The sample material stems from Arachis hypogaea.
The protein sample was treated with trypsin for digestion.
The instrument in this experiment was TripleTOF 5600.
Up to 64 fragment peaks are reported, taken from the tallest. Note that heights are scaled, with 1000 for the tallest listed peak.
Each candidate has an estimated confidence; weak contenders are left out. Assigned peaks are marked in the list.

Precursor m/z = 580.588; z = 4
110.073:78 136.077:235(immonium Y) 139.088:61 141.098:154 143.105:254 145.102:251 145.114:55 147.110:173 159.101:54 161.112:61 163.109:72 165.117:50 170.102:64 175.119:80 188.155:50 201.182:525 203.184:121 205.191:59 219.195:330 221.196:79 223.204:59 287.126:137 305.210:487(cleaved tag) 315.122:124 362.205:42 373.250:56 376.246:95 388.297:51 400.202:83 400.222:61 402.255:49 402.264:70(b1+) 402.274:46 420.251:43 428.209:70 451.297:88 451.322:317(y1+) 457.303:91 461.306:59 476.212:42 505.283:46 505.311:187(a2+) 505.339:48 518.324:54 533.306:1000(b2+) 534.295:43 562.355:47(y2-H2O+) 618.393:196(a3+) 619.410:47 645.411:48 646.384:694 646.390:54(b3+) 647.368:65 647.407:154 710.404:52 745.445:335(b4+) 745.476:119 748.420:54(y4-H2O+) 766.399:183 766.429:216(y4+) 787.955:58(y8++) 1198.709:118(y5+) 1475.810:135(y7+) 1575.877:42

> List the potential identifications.
[iTRAQ8plex]-PMIVVNYK[iTRAQ8plex]GEEK[iTRAQ8plex]
Match probability: 99%

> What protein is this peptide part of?
Heat shock protein 70 family protein (HSP71.8, A0A445BQM2), residues 108 to 119 (shared; other genes: 3).